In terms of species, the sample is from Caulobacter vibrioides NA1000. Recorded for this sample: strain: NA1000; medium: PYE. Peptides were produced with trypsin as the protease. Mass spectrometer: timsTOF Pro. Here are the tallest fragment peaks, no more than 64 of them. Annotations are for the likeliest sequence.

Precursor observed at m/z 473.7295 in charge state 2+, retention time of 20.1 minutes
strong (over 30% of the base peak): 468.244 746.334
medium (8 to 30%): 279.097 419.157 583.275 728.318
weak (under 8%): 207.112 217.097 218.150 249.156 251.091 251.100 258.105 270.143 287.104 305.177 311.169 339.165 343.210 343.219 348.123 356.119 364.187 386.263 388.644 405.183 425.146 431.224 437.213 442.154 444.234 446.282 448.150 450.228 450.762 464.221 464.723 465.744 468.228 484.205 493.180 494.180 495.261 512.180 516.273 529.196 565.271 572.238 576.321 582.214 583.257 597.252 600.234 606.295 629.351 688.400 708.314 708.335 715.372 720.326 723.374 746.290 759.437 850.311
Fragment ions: y6 (746.334), y4 (468.244), y5 (583.275), internal YD (279.097), y6-H2O (728.318), y3 (305.177), y4-H2O (450.228), y5-H2O (565.271), parent-H2O^2 (464.723), internal YDYS (529.196), y2 (218.150), b3 (364.187)
Call: SIYDYSAK
Match probability: 99%
Calculated mass: 945.4444 Da
Explained intensity: 59%
Backbone bonds with an ion: 5 of 7
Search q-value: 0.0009
Protein: Glutathione peroxidase (CCNA_01804, A0A0H3C8V1)
Organism: Caulobacter vibrioides
Residues the ladder does not order: S1-I2, A7-K8